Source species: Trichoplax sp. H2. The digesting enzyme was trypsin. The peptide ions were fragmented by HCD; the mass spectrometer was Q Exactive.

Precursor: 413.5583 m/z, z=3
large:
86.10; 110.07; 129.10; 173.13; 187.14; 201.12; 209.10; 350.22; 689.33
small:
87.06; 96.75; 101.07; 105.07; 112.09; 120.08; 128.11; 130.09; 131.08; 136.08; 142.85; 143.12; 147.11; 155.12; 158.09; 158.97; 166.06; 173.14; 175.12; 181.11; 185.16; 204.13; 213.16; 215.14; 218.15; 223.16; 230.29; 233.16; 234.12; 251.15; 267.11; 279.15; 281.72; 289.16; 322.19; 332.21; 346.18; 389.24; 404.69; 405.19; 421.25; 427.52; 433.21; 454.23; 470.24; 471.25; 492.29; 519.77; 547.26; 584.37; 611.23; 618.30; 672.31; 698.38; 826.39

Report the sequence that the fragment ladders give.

Since the precursor at m/z 413.5583 has charge 3+, its neutral mass is 1237.653 Da.

y series, read from the C-terminus, starting from water plus a proton (19.018):
y1 175.12: +156.10 = R
y 289.16: +114.04 = a gap consistent with N, or G + G
y 346.18: +57.02 = G
y 433.21: +87.03 = S
y 547.26: +114.05 = N
y 618.30: +71.04 = A
y 689.33: +71.03 = A
y 826.39: +137.06 = H
The last y ion falls 412.27 short of MH+, which corresponds to a gap that this step does not resolve

Sequence with mass gaps: [412.27 Da]HAANSG[114.04 Da]R.

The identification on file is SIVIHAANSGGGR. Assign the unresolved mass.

The gap of 412.27 is SIVI, calculated 412.269.
The gap of 114.04 is GG, calculated 114.043.
Peptide mass: 1237.653 Da (calculated).

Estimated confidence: 0.99
Assigned peaks: y1 = 175.12, y3 = 289.16, y4 = 346.18, y5 = 433.21, y6 = 547.26, y7 = 618.30, y8 = 689.33, y9 = 826.39, y10^2 = 470.24, y11^2 = 519.77, b2 = 201.12, y1-NH3 = 158.09, y8-NH3 = 672.31, y9-H2O^2 = 404.69, y9-NH3^2 = 405.19, a2 = 173.13, int. HA-CO = 181.11, int. IV-CO = 185.16, int. HA = 209.10, int. IV = 213.16, int. IH-CO = 223.16, int. IH = 251.15, int. IHA = 322.19, int. VIH = 350.22, int. VIHA = 421.25, imm L/I = 86.10, imm N = 87.06, imm H = 110.07, imm R-NH3 = 112.09